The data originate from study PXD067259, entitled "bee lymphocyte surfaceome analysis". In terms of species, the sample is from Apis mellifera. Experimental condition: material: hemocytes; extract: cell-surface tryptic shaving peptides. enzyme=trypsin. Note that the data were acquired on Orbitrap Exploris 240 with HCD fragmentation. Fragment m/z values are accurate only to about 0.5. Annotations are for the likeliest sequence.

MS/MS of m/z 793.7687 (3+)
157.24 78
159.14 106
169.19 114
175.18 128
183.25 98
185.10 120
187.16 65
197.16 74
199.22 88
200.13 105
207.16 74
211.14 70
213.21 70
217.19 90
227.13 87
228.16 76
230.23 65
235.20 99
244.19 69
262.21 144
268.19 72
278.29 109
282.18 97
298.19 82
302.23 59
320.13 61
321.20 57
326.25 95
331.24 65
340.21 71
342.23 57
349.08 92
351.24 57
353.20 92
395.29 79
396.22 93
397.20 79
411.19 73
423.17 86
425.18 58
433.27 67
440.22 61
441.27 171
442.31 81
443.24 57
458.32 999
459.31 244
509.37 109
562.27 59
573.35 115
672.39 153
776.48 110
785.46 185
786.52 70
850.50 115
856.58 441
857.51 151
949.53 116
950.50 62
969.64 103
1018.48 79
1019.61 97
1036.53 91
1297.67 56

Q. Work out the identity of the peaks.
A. 175.18 [y1] | 262.21 [y2] | 458.32 [y4] | 573.35 [y5] | 672.39 [y6] | 785.46 [y7] | 856.58 [y8] | 969.64 [y9] | 211.14 [b2] | 282.18 [b3] | 395.29 [b4] | 509.37 [b5] | 850.50 [b8] | 949.53 [b9] | 1036.53 [b10] | 1297.67 [b12] | 157.24 [y1-H2O] | 244.19 [y2-H2O] | 440.22 [y4-H2O] | 441.27 [y4-NH3] | 1018.48 [b10-H2O] | 1019.61 [b10-NH3] | 183.25 [a2] | 459.31 [y4 iso1] | 786.52 [y7 iso1] | 857.51 [y8 iso1] | 950.50 [b9 iso1]

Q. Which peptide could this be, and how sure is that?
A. IPAINPDEVSFNLIAIVDPVSR
Certainty: 99%

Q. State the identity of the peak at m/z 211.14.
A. The ion observed at m/z 211.14 is b2. It represents the first 2 residues (IP), charge 1+.

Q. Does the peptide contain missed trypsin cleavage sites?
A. No.

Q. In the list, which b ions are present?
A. b2, b3, b4, b5, b8, b9, b10 and b12.